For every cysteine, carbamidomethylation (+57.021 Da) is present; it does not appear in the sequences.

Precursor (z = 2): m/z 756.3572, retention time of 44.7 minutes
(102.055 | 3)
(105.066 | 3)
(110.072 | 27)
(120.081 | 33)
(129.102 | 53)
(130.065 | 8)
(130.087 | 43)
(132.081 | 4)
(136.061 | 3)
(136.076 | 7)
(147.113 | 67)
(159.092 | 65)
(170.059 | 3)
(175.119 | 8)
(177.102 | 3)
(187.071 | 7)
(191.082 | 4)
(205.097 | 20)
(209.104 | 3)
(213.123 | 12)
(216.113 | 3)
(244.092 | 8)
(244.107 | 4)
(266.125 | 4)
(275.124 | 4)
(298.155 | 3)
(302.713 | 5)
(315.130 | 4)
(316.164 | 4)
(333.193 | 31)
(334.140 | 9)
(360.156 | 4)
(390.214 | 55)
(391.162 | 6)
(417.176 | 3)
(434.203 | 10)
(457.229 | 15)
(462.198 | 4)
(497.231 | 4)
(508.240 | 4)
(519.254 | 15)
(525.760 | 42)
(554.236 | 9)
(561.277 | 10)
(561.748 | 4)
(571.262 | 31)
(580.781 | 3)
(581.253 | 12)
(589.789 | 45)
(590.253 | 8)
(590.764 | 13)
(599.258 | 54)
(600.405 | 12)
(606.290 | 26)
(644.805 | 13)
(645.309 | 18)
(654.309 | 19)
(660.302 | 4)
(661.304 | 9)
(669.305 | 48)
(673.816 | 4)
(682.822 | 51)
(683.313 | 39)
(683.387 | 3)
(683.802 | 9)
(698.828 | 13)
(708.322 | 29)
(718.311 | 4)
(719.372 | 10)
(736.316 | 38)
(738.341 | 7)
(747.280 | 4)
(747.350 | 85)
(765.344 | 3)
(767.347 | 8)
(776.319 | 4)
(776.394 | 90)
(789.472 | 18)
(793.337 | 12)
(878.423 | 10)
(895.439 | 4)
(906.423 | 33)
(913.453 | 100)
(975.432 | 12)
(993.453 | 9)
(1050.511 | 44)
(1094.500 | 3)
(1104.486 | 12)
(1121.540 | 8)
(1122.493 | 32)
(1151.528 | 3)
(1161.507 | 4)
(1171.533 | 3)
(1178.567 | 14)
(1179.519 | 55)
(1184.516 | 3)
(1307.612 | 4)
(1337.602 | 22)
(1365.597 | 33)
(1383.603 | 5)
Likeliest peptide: FGQ[Deamidated]GAHHGLSEGWK - confident
Elemental formula: C68H94N20O20
Backbone bonds with an ion: 13 of 13
Protein's organism: Homo sapiens
Residues whose order the peaks leave open: none
Peak labels:
m/z 102.06: imm. E
m/z 110.07: imm. H
m/z 120.08: imm. F
m/z 129.10: y1-H2O
m/z 130.09: y1-NH3
m/z 147.11: y1
m/z 159.09: imm. W
m/z 177.10: a2
m/z 187.07: internal GQ[Deamidated]
m/z 205.10: b2
m/z 209.10: internal AH
m/z 216.11: internal GW-CO
m/z 244.09: internal GQ[Deamidated]G
m/z 244.11: internal GW
m/z 266.13: internal GAH
m/z 275.12: internal HH
m/z 315.13: internal GQ[Deamidated]GA
m/z 316.16: y2-NH3
m/z 333.19: y2
m/z 334.14: b3
m/z 390.21: y3
m/z 391.16: b4
m/z 434.20: a5
m/z 457.23: y8++
m/z 462.20: b5
m/z 497.23: b10++
m/z 519.25: y4
m/z 525.76: y9++
m/z 561.28: y10++
m/z 561.75: b11++
m/z 571.26: a6
m/z 580.78: y11-H2O++
m/z 581.25: b6-H2O
m/z 589.79: y11++
m/z 599.26: b6
m/z 606.29: y5
m/z 645.31: y12-H2O++
m/z 654.31: y12++
m/z 673.82: y13-H2O++
m/z 682.82: y13++
m/z 708.32: a7
m/z 718.31: b7-H2O
m/z 719.37: y6
m/z 736.32: b7
m/z 747.35: precursor-H2O++
m/z 765.34: a8
m/z 776.39: y7
m/z 793.34: b8
m/z 878.42: a9
m/z 895.44: y8-H2O
m/z 906.42: b9
m/z 913.45: y8
m/z 993.45: b10
m/z 1050.51: y9
m/z 1094.50: a11
m/z 1104.49: b11-H2O
m/z 1121.54: y10
m/z 1122.49: b11
m/z 1151.53: a12
m/z 1161.51: b12-H2O
m/z 1178.57: y11
m/z 1179.52: b12
m/z 1307.61: y12
m/z 1337.60: a13
m/z 1365.60: b13

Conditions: Taxonomy: Homo sapiens. Sample conditions: material: saliva; clinical group: healthy; fraction: 2. Protease: trypsin. Fragmentation mode: HCD.